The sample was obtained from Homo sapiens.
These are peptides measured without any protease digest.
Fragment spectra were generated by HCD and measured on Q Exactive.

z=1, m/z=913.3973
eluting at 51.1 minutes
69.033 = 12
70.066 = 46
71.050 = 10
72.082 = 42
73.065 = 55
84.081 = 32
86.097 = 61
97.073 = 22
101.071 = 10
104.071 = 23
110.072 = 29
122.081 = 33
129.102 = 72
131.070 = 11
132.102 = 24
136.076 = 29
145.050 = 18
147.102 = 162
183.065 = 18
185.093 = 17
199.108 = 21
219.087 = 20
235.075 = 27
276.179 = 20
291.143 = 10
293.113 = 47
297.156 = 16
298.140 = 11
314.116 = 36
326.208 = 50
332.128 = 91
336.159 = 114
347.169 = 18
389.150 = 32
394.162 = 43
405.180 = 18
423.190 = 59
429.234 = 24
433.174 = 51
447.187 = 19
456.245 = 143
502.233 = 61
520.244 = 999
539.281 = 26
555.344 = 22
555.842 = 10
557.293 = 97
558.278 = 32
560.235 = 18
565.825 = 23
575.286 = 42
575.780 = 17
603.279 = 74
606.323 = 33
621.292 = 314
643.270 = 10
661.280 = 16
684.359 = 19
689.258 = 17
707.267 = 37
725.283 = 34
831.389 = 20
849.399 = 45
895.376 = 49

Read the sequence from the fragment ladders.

The precursor ion (m/z 913.3973, charge 1+) has a neutral mass of 912.390 Da.

Start at 19.018 (water plus a proton) and follow the y series from the C-terminus:
y1 132.102: +113.084 = L/I
y3 336.159: +204.057 = perhaps C + T, or G + M(+15.99) (order unknown)
y4 423.190: +87.031 = S
y5 520.244: +97.054 = P
y6 621.292: +101.048 = T
What is left from the last y ion to MH+: 292.11 = perhaps E + Y (order unknown)

The b ions, taken from the N-terminus, build up from a proton (1.007):
b2 293.113: +292.106 = perhaps E + Y (order unknown)
b3 394.162: +101.049 = T
b ion 725.283: +331.121 = an unread stretch
Interval from the last b ion to the full peptide (MH+ less H2O): 170.10 = perhaps A + V, or G + L/I (order unknown)

b 725.283 plus y 336.159 differs from the neutral mass plus two protons by 147.04 = M(+15.99)
b 725.283 plus y 132.102 differs from the neutral mass plus two protons by 57.02 = G

So far the sequence reads (292.106 Da)TPSM[Oxidation]GL, with masses in place of the unread parts. Mass does not tell L from I, so L stands for either.

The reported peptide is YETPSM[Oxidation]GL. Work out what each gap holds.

YE accounts for the 292.106 gap (calc. 292.106).
The peptide's calculated mass is 912.390 Da.

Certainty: confident
Assignments: 520.244: y5 | 621.292: y6 | 456.245: y5-CH4SO | 336.159: y3 | 557.293: y6-CH4SO | 332.128: internal PSM[Oxidation] | 603.279: y6-H2O | 502.233: y5-H2O | 86.097: imm L/I | 423.190: y4 | 433.174: internal TPSM[Oxidation] | 293.113: b2 | 70.066: imm P | 849.399: p-CH4SO | 394.162: b3 | 707.267: b6-H2O | 314.116: internal PSM[Oxidation]-H2O | 725.283: b6 | 389.150: internal PSM[Oxidation]G | 136.076: imm Y | 235.075: internal SM[Oxidation] | 132.102: y1 | 199.108: internal TP | 560.235: b5-H2O | 405.180: y4-H2O | 185.093: internal PS | 661.280: b6-CH4SO